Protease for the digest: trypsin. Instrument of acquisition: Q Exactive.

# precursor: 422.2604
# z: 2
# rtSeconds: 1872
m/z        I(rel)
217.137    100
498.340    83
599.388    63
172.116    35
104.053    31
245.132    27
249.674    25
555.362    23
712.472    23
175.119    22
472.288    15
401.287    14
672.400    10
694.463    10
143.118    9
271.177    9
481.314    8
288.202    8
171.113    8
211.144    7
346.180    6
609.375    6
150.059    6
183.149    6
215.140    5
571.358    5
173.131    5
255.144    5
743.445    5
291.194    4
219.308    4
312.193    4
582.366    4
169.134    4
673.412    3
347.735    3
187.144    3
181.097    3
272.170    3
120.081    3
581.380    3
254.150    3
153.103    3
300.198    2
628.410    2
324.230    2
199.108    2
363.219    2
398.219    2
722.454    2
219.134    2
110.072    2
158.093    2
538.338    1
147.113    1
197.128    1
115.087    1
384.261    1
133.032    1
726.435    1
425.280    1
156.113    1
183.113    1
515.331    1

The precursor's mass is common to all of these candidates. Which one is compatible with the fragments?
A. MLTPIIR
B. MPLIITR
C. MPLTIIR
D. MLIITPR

Candidate A: MLTPIIR. The matched b and y ions number 10 for A, 2 for B, 4 for C and 6 for D.

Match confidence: almost certain
Fragment assignments:
- 104.05: imm. M
- 158.09: y1-NH3
- 175.12: y1
- 181.10: internal TP-H2O
- 183.15: internal PI-CO
- 187.14: internal LT-CO
- 197.13: internal LT-H2O
- 199.11: internal TP
- 211.14: internal PI
- 215.14: internal LT
- 217.14: a2
- 245.13: b2
- 249.67: y4++
- 271.18: y2-NH3
- 288.20: y2
- 291.19: y5-H2O++
- 300.20: y5++
- 312.19: internal LTP
- 324.23: internal PII
- 346.18: b3
- 347.74: y6-H2O++
- 384.26: y3-NH3
- 401.29: y3
- 425.28: internal LTPI
- 481.31: y4-NH3
- 498.34: y4
- 581.38: y5-H2O
- 582.37: y5-NH3
- 599.39: y5
- 694.46: y6-H2O
- 712.47: y6
Probable co-eluting peptide: VATVSLPR (2+, m/z 421.76): b2 171.11, y2 272.17, y4 472.29, y5 571.36, y6 672.40, y7 743.45